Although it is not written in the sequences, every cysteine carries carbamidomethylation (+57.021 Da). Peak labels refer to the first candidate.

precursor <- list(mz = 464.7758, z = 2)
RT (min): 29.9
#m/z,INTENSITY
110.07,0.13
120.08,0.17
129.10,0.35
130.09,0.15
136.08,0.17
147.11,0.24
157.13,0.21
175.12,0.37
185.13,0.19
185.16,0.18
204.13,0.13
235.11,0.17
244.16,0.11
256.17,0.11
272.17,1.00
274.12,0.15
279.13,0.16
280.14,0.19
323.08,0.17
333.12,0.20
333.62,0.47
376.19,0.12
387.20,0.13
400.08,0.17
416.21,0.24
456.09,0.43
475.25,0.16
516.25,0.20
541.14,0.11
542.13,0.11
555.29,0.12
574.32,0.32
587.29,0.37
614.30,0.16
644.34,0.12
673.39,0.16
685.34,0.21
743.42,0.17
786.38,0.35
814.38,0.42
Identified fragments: y1 +K (147.11), y2 +G (204.13), y4 +GD (376.19), y5 +V (475.25), y6 +V (574.32), y7 +V (673.39), b3 +AAL (256.17), y1-H2O (129.10), y1-NH3 (130.09)
Sequences that fit:
#1 AALVVVGDGK, very strong
Modifications: none | Formula: C41H73N11O13 | Theoretical neutral mass: 927.5389 Da | Error: -2.0 ppm | Organism: Moorella thermoacetica

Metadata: Origin (species): Moorella thermoacetica ATCC 39073. Recorded for this sample: strain: ATCC 39073. Cleavage enzyme: trypsin. These are HCD spectra acquired on Orbitrap Fusion Lumos.